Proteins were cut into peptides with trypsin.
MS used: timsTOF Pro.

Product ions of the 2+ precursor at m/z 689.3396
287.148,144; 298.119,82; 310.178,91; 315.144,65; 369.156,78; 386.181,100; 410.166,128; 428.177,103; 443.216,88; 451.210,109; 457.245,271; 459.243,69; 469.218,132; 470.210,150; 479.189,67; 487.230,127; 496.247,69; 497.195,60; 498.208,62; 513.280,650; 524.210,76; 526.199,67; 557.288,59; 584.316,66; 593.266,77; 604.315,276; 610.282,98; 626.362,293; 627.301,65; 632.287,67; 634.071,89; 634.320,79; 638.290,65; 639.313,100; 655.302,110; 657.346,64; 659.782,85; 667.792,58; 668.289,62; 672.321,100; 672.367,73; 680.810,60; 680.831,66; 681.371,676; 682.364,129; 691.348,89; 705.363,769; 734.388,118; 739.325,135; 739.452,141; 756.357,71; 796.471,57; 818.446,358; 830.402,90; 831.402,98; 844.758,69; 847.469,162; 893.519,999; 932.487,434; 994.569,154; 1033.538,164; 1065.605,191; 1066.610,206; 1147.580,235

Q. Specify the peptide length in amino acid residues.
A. The peptide has 11 residues.

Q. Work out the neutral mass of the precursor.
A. By the relation M = (m/z − 1.00728) × 2, M is 1376.665 Da.

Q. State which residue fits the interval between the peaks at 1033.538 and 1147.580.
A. The step is 114.042; asparagine (N) has residue mass 114.043 and matches it.

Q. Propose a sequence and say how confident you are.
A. ETNTNITFFYK
P(correct): 0.99
Could also be: none

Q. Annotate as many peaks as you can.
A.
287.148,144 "?"; 298.119,82 "?"; 310.178,91 "y2"; 315.144,65 "?"; 369.156,78 "?"; 386.181,100 "?"; 410.166,128 "?"; 428.177,103 "b4-H2O"; 443.216,88 "?"; 451.210,109 "?"; 457.245,271 "y3"; 459.243,69 "?"; 469.218,132 "?"; 470.210,150 "?"; 479.189,67 "?"; 487.230,127 "?"; 496.247,69 "?"; 497.195,60 "?"; 498.208,62 "?"; 513.280,650 "?"; 524.210,76 "?"; 526.199,67 "?"; 557.288,59 "?"; 584.316,66 "?"; 593.266,77 "?"; 604.315,276 "y4"; 610.282,98 "?"; 626.362,293 "?"; 627.301,65 "?"; 632.287,67 "?"; 634.071,89 "?"; 634.320,79 "?"; 638.290,65 "?"; 639.313,100 "?"; 655.302,110 "b6-H2O"; 657.346,64 "?"; 659.782,85 "?"; 667.792,58 "?"; 668.289,62 "?"; 672.321,100 "?"; 672.367,73 "?"; 680.810,60 "?"; 680.831,66 "p-NH3++"; 681.371,676 "?"; 682.364,129 "?"; 691.348,89 "?"; 705.363,769 "y5"; 734.388,118 "?"; 739.325,135 "?"; 739.452,141 "?"; 756.357,71 "b7-H2O"; 796.471,57 "?"; 818.446,358 "y6"; 830.402,90 "?"; 831.402,98 "?"; 844.758,69 "?"; 847.469,162 "?"; 893.519,999 "?"; 932.487,434 "y7"; 994.569,154 "?"; 1033.538,164 "y8"; 1065.605,191 "?"; 1066.610,206 "?"; 1147.580,235 "y9"